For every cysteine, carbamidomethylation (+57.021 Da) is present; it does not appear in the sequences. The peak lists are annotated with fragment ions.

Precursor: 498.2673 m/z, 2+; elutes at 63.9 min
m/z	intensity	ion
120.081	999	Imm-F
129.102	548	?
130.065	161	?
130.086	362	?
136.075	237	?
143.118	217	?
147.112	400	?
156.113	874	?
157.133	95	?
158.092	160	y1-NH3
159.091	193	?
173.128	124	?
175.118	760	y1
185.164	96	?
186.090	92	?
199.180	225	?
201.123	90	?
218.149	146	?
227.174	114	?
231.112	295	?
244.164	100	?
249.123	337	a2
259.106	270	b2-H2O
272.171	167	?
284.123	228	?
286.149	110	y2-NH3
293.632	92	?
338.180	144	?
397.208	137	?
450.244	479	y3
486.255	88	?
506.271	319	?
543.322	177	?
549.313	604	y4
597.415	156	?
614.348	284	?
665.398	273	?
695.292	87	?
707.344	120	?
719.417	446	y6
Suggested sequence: EFGLVFQR
Reliability: 0.99
Modifications: none | Calculated mass: 994.5236 Da | Mass error: -3.6 ppm | Intensity explained: 39% | Cleavages seen: 4 of 7 | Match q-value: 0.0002 | Protein match: General transcription factor IIH subunit 4 (Gtf2h4, O70422) | Precursor neutral mass: 994.520 Da | Order taken from the database: E1-F2, G3-L4, F6-Q7

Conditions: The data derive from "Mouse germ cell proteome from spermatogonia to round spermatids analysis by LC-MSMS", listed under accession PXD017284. organism=Mus musculus. Recorded for this sample: material: male germ cells; fraction: fraction 4. Digest: trypsin. Fragment spectra were generated by HCD and measured on Q Exactive HF.